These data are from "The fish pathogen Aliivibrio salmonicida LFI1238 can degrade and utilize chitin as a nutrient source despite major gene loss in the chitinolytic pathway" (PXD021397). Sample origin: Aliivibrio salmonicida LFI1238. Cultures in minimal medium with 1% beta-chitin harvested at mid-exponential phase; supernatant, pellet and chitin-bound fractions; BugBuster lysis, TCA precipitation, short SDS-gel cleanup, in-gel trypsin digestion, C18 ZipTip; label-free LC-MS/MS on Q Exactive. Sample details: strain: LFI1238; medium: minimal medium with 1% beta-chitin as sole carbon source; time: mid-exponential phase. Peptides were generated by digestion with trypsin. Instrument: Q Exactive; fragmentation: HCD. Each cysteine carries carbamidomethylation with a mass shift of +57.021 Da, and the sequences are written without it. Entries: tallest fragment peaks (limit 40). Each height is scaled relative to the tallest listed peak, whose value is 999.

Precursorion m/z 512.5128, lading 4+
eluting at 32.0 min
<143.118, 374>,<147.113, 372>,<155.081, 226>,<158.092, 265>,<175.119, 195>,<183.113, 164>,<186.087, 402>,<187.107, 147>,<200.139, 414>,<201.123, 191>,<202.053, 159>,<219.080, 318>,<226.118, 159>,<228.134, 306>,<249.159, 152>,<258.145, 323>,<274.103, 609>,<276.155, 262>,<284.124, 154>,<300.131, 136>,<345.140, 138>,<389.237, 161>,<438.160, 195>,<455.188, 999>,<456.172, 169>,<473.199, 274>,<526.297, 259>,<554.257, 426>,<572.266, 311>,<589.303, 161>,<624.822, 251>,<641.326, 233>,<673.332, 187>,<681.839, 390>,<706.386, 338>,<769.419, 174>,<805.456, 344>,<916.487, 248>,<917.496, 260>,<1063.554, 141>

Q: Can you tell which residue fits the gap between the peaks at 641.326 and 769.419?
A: Measured gap 128.093 versus residue mass 128.095: a match to lysine (K).

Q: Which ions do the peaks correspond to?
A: y1 +K at 147.11, y2 +E at 276.16, y3 +L at 389.24, y4 +H at 526.30, y5 +D at 641.33, y6 +K at 769.42, y7 +F at 916.49, y8 +F at 1063.55, y9^2+ +N at 589.30, y10^2+ +A at 624.82, y11^2+ +N at 681.84, b5 at 473.20, b6 +V at 572.27, y2-18 at 258.15, y11-17^2+ at 673.33, b3-17 at 284.12, b5-18 at 455.19, b5-17 at 456.17, b6-18 at 554.26, internal-NA-28 at 158.09, internal-NA at 186.09, internal-LN-28 at 200.14, internal-LN at 228.13, internal-TGD at 274.10, internal-NAN at 300.13, internal-ATGD at 345.14, y7 M+1 at 917.50

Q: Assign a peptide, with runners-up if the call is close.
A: QATGDVLNANFFKDHLEK
Conf.: confident

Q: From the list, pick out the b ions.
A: b5 and b6.

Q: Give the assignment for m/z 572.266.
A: Ion b6 is the peak at m/z 572.266: the first 6 residues (QATGDV), charge 1+.